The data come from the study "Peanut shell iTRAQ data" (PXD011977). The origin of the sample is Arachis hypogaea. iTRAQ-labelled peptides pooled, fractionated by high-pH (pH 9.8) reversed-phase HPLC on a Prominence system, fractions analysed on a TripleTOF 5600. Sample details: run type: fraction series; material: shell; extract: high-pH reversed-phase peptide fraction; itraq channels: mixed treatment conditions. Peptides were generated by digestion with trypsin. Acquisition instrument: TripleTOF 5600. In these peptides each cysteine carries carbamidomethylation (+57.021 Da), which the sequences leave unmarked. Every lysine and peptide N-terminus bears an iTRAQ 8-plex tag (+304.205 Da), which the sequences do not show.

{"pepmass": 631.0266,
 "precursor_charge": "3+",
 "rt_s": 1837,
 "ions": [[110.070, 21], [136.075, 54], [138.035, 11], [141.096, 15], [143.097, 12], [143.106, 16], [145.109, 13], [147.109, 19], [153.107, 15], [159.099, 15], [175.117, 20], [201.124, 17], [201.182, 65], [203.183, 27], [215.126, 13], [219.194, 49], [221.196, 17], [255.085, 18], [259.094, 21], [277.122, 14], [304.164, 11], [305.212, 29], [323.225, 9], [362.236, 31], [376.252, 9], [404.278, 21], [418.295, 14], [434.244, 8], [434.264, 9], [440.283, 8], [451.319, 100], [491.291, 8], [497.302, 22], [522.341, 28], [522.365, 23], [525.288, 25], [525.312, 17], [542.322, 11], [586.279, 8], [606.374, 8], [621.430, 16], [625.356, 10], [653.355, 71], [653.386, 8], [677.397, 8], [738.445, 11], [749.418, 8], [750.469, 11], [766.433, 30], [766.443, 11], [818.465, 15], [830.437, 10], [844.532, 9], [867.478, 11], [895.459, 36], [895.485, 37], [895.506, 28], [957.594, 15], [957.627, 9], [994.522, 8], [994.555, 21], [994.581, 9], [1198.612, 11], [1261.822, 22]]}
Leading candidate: GYQLEVFEVAK, probability 0.99
Elemental formula: C74[13C]14H139N19[15N]2O24 | Mass error: -7.0 ppm | Share of listed intensity explained: 34% | Bond coverage: 8 of 10 | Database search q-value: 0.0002 | Precursor neutral mass: 1890.058 Da | Stretches of unproven order: Y2-Q3, V9-A10
Peaks accounted for:
451.319	y1
621.430	y3
750.469	y4
362.236	b1
653.355	b3
766.443	b4
895.485	b5
994.555	b6
749.418	b4-NH3
497.302	a2
738.445	a4
625.356	prec-NH3³⁺
136.075	imm Y
305.212	whole tag